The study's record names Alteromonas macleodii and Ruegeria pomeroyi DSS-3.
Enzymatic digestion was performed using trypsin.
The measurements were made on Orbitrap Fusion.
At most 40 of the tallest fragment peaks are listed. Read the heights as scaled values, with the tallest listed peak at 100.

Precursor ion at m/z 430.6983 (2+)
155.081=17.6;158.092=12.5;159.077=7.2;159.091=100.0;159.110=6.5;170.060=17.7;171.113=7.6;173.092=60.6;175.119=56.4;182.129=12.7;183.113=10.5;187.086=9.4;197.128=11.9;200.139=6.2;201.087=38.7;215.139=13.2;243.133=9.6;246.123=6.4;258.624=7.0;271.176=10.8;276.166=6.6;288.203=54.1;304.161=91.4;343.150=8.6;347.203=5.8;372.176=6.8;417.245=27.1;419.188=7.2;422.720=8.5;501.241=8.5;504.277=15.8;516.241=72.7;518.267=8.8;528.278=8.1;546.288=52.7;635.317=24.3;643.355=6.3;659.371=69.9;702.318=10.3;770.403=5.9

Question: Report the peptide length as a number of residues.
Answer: It contains 7 residues.

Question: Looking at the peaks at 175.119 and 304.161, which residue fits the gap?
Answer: The two peaks differ by 129.042; this matches glutamate (E), residue mass 129.043.

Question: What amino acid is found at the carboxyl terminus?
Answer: R = arginine.

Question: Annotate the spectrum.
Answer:
m/z 158.09: y1-NH3+
m/z 159.08: b2+
m/z 159.09: immonium W
m/z 175.12: y1+
m/z 258.62: y4++
m/z 304.16: y2+
m/z 343.15: y5-NH3++
m/z 419.19: y3+
m/z 516.24: y4+
m/z 702.32: y5+

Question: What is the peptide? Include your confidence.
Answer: ASWPDER 99%

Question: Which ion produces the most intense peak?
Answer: What appears at m/z 159.091 is immonium W, namely the immonium ion of tryptophan.

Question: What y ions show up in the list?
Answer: y1, y2, y3, y4 and y5.

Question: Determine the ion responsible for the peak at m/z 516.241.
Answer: The peak at m/z 516.241 is y4+: the last 4 residues (PDER), charge 1+.

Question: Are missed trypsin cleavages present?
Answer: No missed cleavages.